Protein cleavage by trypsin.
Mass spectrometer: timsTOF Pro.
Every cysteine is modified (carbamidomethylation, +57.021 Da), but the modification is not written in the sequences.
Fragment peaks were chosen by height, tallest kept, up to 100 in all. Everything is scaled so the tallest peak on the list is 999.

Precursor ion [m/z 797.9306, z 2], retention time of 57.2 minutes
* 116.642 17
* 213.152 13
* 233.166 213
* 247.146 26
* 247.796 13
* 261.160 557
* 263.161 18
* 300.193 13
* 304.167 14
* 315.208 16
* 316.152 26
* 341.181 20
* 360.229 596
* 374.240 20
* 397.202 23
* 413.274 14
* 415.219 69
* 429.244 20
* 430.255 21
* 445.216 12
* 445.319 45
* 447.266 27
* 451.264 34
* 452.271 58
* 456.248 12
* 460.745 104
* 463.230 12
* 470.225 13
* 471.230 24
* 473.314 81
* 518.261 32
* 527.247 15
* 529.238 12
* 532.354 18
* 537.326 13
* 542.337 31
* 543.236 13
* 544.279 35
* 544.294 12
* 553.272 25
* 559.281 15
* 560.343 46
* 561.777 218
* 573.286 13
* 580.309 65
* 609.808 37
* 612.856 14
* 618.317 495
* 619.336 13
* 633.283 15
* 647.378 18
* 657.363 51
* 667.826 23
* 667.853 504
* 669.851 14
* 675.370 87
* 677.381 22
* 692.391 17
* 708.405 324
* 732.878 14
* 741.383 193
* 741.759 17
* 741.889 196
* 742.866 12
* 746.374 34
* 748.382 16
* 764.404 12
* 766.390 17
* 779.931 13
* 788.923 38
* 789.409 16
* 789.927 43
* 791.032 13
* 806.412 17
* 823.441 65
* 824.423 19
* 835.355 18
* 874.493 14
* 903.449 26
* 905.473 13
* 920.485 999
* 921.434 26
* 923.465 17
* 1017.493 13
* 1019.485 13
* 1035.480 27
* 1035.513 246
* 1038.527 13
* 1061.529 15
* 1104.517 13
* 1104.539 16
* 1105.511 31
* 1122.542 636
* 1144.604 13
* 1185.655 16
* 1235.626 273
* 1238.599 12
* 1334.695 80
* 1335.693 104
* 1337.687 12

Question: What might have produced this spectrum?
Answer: LFVISEPDKDYLR
Confidence: confident, 98%

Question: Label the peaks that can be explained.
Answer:
451.264 y3 +YLR
1035.513 y8
518.261 y8++
1122.542 y9 +S
561.777 y9++
1235.626 y10 +I
618.317 y10++
1334.695 y11 +V
667.853 y11++
741.383 y12++ +F
261.160 b2 +LF
360.229 b3 +V
473.314 b4 +I
560.343 b5 +S
1144.604 b10
1017.493 y8-H2O
1104.539 y9-H2O
1105.511 y9-NH3
609.808 y10-NH3++
732.878 y12-NH3++
542.337 b5-H2O
233.166 a2
445.319 a4
532.354 a5
788.923 precursor-H2O++
789.409 precursor-NH3++
247.146 int FV
300.193 int VIS
341.181 int PDK
470.225 int EPDK
741.889 y12++ isotope
1335.693 y11 isotope

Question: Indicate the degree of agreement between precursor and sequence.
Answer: Error in ppm: +4.0 (calculated m/z 797.9274).